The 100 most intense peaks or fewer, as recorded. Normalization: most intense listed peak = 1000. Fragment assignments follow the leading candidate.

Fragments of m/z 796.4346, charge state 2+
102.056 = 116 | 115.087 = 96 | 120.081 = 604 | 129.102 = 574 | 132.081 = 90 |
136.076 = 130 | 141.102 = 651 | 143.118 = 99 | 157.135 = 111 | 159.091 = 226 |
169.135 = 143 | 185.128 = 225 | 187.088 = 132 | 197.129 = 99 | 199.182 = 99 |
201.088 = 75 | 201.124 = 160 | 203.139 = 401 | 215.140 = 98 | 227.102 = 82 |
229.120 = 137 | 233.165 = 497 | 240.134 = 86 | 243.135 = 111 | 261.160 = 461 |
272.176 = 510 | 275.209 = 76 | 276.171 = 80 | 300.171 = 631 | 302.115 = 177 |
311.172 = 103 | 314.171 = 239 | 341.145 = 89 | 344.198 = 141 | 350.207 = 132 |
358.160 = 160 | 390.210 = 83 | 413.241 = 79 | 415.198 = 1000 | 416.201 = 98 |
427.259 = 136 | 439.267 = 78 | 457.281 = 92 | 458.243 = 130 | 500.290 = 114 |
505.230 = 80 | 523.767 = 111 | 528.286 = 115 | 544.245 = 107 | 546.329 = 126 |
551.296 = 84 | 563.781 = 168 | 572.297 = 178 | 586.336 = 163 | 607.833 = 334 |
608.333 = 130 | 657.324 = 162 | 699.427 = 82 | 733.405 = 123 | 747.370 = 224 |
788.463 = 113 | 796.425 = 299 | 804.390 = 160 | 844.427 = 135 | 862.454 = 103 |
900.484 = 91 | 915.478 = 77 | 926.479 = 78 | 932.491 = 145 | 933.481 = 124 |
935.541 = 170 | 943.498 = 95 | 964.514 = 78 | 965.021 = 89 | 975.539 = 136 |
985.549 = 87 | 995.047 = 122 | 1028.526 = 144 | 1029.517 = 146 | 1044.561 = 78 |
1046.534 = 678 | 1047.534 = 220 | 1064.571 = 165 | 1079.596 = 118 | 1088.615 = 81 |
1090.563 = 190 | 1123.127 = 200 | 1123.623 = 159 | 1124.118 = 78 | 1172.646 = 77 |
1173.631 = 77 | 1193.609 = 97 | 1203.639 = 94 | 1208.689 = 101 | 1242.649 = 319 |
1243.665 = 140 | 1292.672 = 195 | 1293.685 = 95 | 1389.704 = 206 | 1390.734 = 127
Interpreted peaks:
- y2, 203.139
- y3, 350.207
- y5, 546.329
- y7, 788.463
- y8, 935.541
- y9, 1064.571
- y11, 1292.672
- b2, 300.171
- b3, 415.198
- b4, 528.286
- b5, 657.324
- b6, 804.390
- b7, 932.491
- b8, 1046.534
- b8++, 523.767
- b9++, 572.297
- b10, 1242.649
- b11, 1389.704
- y2-H2O, 185.128
- b7-NH3, 915.478
- b7-NH3++, 458.243
- b8-H2O, 1028.526
- b8-NH3, 1029.517
- b9-NH3++, 563.781
- a2, 272.176
- a4, 500.290
- p++, 796.425
- int(PV-CO), 169.135
- int(PV), 197.129
- int(DI-CO), 201.124
- int(IE-CO), 215.140
- int(DI), 229.120
- int(FL-CO), 233.165
- int(IE), 243.135
- int(FL), 261.160
- int(FK), 276.171
- int(WD), 302.115
- int(NPV), 311.172
- int(PVF), 344.198
- int(DIE), 358.160
- int(KNPV), 439.267
- int(PVFL), 457.281
- int(DIEF), 505.230
- imm. E, 102.056
- imm. F, 120.081
- imm. W, 159.091
- b3 isotope, 416.201
- b8 isotope, 1047.534
- y11 isotope, 1293.685
Putative IDs:
  LWDIEFKNPVFLA - high, 99%
Formula: C79H114N16O19
Calculated mass: 1590.8446 Da
Precursor error: +6.3 ppm
Cleavages seen: 10 of 12
Species: Methanococcus maripaludis
Measured neutral mass: 1590.855 Da
Peptide ends: one end was not made by the enzyme

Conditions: Species in the dataset: Nitratidesulfovibrio vulgaris str. Hildenborough and Methanococcus maripaludis S2. Conditions of this sample: treatment: monoculture; material: whole cells; medium: CCMA medium, anaerobic, 37 °C; time: stationary phase. The peptides come from proteins digested with trypsin. Which instrument and fragmentation? Orbitrap Exploris 480 and HCD.